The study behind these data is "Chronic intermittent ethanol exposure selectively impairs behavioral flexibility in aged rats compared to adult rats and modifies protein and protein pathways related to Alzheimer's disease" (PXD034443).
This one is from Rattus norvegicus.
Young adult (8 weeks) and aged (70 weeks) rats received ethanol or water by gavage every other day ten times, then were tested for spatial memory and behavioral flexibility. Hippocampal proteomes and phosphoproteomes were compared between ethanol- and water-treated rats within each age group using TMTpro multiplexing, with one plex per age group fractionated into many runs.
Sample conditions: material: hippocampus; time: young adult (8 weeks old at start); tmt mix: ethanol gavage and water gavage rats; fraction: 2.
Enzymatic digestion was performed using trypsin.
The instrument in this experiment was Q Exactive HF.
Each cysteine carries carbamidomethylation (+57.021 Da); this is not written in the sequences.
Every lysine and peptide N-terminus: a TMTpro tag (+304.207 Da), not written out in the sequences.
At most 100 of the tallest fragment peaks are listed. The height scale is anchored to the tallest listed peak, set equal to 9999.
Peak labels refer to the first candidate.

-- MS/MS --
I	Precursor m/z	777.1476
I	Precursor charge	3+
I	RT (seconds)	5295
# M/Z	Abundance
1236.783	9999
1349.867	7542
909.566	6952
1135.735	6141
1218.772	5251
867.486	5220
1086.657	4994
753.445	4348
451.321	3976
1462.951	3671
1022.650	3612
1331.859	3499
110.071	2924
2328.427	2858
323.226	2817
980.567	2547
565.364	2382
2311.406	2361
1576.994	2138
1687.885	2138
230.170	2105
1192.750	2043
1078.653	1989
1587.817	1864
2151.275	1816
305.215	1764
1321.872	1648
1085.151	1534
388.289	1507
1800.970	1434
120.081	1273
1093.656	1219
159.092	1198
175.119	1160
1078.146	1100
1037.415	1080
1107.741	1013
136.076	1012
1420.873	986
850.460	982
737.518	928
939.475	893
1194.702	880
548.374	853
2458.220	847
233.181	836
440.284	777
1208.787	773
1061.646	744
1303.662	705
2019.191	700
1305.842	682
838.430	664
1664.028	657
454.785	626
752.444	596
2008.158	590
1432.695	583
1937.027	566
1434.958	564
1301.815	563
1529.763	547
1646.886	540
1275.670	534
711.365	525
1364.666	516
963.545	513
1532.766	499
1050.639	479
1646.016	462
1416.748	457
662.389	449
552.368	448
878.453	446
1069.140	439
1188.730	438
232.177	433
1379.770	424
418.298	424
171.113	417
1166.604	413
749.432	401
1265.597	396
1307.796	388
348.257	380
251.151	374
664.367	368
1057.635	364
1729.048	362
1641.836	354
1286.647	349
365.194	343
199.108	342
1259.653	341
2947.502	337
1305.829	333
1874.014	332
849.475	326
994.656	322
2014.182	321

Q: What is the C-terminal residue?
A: Lysine, i.e. K.

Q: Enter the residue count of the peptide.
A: 13 residues.

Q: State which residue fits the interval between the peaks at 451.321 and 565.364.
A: Delta = 114.043; match: asparagine (N) (residue mass 114.043).

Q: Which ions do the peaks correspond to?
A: 451.321 is y1 +K, 565.364 is y2 +N, 753.445 is y4 +ST, 867.486 is y5 +N, 980.567 is y6 +L, 1093.656 is y7 +L, 1194.702 is y8 +T, 1307.796 is y9 +L, 1420.873 is y10 +I, 737.518 is b1 +K, 909.566 is b3 +GD, 1022.650 is b4 +I, 1135.735 is b5 +L, 1236.783 is b6 +T, 1349.867 is b7 +L, 1462.951 is b8 +L, 1576.994 is b9 +N, 1664.028 is b10 +S, 849.475 is y5-H2O, 850.460 is y5-NH3, 963.545 is y6-NH3, 1218.772 is b6-H2O, 1331.859 is b7-H2O, 1646.016 is b10-H2O, 994.656 is a4, 1107.741 is a5, 1208.787 is a6, 1321.872 is a7, 1434.958 is a8, 305.215 is intact tag

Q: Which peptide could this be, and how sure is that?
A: KGDILTLLNSTNK
Certainty: 99%

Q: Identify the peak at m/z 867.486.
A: m/z 867.486 is labelled y5, which refers to the last 5 residues (NSTNK), charge 1+.

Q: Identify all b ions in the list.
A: b1, b3, b4, b5, b6, b7, b8, b9 and b10.

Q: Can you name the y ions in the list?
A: y1, y2, y4, y5, y6, y7, y8, y9 and y10.